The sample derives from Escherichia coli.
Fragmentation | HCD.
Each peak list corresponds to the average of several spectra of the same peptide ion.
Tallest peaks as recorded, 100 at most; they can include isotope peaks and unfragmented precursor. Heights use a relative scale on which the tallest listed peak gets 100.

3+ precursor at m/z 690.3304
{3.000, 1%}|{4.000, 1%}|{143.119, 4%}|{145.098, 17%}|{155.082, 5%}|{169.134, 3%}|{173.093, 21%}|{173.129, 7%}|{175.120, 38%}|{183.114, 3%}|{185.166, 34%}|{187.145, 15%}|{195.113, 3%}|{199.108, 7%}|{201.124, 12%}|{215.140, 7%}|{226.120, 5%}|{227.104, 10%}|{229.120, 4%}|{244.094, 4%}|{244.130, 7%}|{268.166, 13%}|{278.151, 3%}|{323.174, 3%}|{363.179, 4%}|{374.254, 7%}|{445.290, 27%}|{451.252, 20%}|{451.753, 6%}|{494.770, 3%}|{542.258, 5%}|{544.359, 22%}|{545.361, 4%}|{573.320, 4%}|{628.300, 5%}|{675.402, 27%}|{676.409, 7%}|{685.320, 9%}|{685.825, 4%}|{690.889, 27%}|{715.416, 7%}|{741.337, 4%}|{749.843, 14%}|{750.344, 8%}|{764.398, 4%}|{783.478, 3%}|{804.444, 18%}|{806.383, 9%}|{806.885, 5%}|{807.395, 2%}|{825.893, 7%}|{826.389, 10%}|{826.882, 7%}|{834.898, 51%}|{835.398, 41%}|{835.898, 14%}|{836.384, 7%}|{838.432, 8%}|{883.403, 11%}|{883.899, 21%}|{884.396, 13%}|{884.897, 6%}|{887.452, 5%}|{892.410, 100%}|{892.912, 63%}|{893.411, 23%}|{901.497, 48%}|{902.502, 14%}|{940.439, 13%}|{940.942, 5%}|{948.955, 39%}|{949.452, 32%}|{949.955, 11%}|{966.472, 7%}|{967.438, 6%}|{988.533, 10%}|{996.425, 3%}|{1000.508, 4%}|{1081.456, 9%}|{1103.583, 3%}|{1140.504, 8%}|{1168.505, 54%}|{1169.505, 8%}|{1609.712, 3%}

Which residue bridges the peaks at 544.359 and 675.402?
Observed 131.043, residue mass 131.040, matched to methionine (M).

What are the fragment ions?
- 145.098: a_2
- 155.082: b_2-H2O
- 173.093: b_2
- 175.120: y_1
- 187.145: internal TI-CO
- 199.108: internal PE-CO
- 201.124: internal ID-CO
- 215.140: internal TI
- 227.104: internal PE
- 229.120: internal ID
- 268.166: b_3-H2O
- 374.254: y_3
- 445.290: y_4
- 451.252: y_8^2+
- 451.753: y_8^2+ 13C
- 494.770: y_9^2+
- 544.359: y_5
- 545.361: y_5 13C
- 675.402: y_6
- 676.409: y_6 13C
- 741.337: y_13-NH3^2+
- 749.843: y_13^2+
- 750.344: y_13^2+ 13C
- 804.444: y_7
- 806.383: y_14^2+
- 806.885: y_14^2+ 13C
- 807.395: y_14^2+ 13C2
- 825.893: y_15-H2O^2+
- 826.389: y_15-NH3^2+
- 826.882: y_15-NH3^2+ 13C
- 834.898: y_15^2+
- 835.398: y_15^2+ 13C
- 835.898: y_15^2+ 13C2
- 836.384: b_8
- 883.403: y_16-H2O^2+
- 883.899: y_16-NH3^2+
- 884.396: y_16-NH3^2+ 13C
- 884.897: y_16-NH3^2+ 13C2
- 892.410: y_16^2+
- 892.912: y_16^2+ 13C
- 893.411: y_16^2+ 13C2
- 901.497: y_8
- 902.502: y_8 13C
- 940.439: y_17-NH3^2+
- 940.942: y_17-NH3^2+ 13C
- 948.955: y_17^2+
- 949.452: y_17^2+ 13C
- 949.955: y_17^2+ 13C2
- 988.533: y_9
- 1081.456: b_10
- 1140.504: a_11
- 1168.505: b_11
- 1169.505: b_11 13C

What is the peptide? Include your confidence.
#1 ATIDGLENMNSPEMVAAKR and a sodium ion in place of a proton (+21.982 Da), position not fixed by the fragments	99%

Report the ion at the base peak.
That peak, m/z 892.410, is y_16^2+: the last 16 residues (DGLENMNSPEMVAAKR), charge 2+.

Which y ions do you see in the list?
y1, y3, y4, y5, y6, y7, y8, y9, y13, y14, y15, y16 and y17.